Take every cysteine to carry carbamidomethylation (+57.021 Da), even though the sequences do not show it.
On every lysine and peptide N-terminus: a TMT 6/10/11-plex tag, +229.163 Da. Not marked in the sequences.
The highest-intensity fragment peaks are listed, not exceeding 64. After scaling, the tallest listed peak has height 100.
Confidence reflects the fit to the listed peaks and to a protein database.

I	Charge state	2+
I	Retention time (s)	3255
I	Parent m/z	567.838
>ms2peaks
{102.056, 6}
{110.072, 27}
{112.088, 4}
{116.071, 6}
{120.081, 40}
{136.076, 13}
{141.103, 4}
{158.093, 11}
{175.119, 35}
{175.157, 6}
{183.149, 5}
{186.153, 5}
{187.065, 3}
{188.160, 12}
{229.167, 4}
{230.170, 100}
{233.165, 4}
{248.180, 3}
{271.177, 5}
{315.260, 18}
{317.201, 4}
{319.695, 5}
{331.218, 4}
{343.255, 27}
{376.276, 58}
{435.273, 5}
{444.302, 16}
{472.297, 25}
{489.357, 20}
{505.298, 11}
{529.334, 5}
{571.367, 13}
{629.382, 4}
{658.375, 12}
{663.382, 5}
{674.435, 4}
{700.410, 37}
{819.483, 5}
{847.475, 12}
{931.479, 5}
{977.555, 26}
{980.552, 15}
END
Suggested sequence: LEVEFIR (confidence 98%)
Modifications: only the fixed ones
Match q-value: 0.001
Source protein: C-type mannose receptor 2 isoform X1 (LOC100537272, A0AC58IBQ2)
Position in protein: 2009-2015
Organism: Danio rerio
Peak annotations:
102.056  Imm-E
112.088  Imm-R-NH3
120.081  Imm-F
158.093  y1-NH3
175.119  y1
230.170  tag ion
271.177  y2-NH3
315.260  a1
343.255  b1
435.273  y3
444.302  a2
472.297  b2
571.367  b3
663.382  y5
700.410  b4
819.483  a5
847.475  b5

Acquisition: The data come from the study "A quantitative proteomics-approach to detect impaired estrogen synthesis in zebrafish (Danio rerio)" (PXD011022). Sample origin: Danio rerio. Experimental condition: material: testis; time: 21 days exposure. Digestion enzyme: trypsin. Spectrometer: Q Exactive.